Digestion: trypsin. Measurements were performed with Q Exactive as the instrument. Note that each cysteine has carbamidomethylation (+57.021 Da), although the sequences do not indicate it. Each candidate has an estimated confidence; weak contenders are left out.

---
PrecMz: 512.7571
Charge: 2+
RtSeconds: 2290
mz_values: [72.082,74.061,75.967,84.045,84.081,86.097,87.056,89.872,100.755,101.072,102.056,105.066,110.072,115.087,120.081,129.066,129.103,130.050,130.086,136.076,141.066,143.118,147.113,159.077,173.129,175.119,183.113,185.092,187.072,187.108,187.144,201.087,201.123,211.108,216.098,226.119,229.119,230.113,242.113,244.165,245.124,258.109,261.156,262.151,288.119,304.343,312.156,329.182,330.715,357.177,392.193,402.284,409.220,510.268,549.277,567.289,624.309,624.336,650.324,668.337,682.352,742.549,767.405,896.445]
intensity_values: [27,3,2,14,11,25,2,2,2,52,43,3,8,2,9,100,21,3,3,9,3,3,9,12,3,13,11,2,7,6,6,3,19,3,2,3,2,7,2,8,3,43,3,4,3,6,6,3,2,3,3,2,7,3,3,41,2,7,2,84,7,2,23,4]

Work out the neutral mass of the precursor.
With 1.00728 as the proton mass, (m/z − 1.00728) × 2 = 1023.500 Da.

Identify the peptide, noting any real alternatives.
GAEVTGTFSR - firm

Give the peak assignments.
72.08 V immonium
74.06 T immonium
84.05 E-18 immonium
101.07 a2
102.06 E immonium
120.08 F immonium
129.07 b2
141.07 internal-TG-18
159.08 internal-TG
173.13 internal-VT-28
175.12 y1
183.11 internal-VT-18
201.09 internal-AE
201.12 internal-VT
211.11 internal-EV-18
229.12 internal-EV
230.11 a3
245.12 y2-17
258.11 b3
262.15 y2
329.18 a4
357.18 b4
392.19 y3-17
409.22 y3
510.27 y4
549.28 y5-18
567.29 y5
650.32 y6-18
668.34 y6
767.41 y7
896.45 y8

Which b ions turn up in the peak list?
b2, b3 and b4.

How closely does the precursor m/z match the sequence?
Calculated m/z: 512.7565; error: +1.1 ppm.

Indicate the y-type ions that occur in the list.
y1, y2, y3, y4, y5, y6, y7 and y8.

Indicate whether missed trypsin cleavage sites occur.
No.